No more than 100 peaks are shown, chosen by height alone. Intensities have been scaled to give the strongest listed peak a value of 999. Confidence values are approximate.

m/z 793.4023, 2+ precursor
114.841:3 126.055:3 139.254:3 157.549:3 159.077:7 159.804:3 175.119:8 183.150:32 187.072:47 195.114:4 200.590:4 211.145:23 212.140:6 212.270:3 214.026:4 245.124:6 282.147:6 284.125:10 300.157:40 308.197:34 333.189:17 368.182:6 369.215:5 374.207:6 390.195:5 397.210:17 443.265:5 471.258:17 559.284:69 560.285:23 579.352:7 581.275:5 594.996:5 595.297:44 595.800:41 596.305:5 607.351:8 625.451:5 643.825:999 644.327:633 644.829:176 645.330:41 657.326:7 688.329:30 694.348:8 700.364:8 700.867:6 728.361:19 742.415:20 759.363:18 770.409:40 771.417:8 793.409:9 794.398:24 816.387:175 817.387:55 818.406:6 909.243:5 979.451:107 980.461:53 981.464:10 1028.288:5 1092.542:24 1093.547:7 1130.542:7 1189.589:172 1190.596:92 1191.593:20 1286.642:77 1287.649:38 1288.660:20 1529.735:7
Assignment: GELPPLYGAEPEASR
Est. probability: 99%
Other possibilities: none found
Mods: none; Formula: C70H108N18O24; Mass error: +7.3 ppm; Cleavages seen: 11 of 14; Taxon: Homo sapiens; Precursor neutral mass: 1584.790 Da; Order not shown by the fragments: G1-E2, P11-E12, A13-S14
Peaks accounted for: 159.077 (a2), 175.119 (y1), 183.150 (int(LP-CO)), 187.072 (b2), 195.114 (int(PP)), 211.145 (int(LP)), 245.124 (y2-NH3), 282.147 (b3-H2O), 300.157 (b3), 308.197 (int(LPP)), 333.189 (y3), 369.215 (a4), 374.207 (int(PLY)), 397.210 (b4), 471.258 (int(PPLY)), 559.284 (y5), 560.285 (y5 13C), 579.352 (a6), 595.297 (y11++), 595.800 (y11++ 13C), 596.305 (y11++ 13C2), 607.351 (b6), 643.825 (y12++), 644.327 (y12++ 13C), 644.829 (y12++ 13C2), 645.330 (y12++ 13C3), 688.329 (y6), 700.364 (y13++), 700.867 (y13++ 13C), 742.415 (a7), 759.363 (y7), 770.409 (b7), 771.417 (b7 13C), 816.387 (y8), 817.387 (y8 13C), 979.451 (y9), 980.461 (y9 13C), 981.464 (y9 13C2), 1092.542 (y10), 1093.547 (y10 13C), 1189.589 (y11), 1190.596 (y11 13C), 1191.593 (y11 13C2), 1286.642 (y12), 1287.649 (y12 13C), 1288.660 (y12 13C2)

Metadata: The sample was prepared from Homo sapiens. The spectra were recorded with HCD fragmentation.